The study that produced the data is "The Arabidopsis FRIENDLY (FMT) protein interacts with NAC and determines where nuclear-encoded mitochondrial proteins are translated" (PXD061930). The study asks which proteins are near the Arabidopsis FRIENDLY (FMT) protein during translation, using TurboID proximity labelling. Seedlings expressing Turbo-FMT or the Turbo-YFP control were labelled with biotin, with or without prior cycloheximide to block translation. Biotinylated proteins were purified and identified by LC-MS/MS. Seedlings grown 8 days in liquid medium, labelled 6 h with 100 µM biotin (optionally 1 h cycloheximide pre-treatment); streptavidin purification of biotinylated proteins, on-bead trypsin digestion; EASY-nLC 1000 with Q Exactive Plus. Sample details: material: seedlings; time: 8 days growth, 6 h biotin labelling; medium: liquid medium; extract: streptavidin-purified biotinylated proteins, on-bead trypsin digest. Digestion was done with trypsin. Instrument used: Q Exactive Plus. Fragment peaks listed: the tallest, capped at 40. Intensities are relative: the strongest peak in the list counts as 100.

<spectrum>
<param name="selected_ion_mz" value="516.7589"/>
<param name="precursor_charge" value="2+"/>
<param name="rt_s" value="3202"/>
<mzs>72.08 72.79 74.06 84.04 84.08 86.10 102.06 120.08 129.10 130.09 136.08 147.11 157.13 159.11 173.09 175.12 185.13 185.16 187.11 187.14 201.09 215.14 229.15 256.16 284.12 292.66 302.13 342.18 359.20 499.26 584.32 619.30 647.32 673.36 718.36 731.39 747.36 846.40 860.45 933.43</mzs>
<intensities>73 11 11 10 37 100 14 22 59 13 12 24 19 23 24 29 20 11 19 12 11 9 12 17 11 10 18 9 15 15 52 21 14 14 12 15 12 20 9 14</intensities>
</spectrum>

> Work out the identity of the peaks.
[(175.12, "y1 +R"), (359.20, "y3 +PS"), (584.32, "y5 +PQ"), (292.66, "y5++"), (731.39, "y6 +F"), (846.40, "y7 +D"), (933.43, "y8 +S"), (187.11, "b2 +VS"), (302.13, "b3 +D"), (342.18, "y3-NH3"), (284.12, "b3-H2O"), (159.11, "a2"), (72.08, "imm(V)"), (84.04, "imm(Q-NH3)"), (120.08, "imm(F)")]

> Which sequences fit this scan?
1. VSDFPQPSR: 99%

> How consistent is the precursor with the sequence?
The calculated value is m/z 516.7591, and the resulting error is -0.3 ppm.

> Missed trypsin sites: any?
It has none.

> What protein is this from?
Eukaryotic translation initiation factor 4B1 (EIF4B1, Q9LIN5), residues 159 to 167 (not unique: other genes encoding it, 4).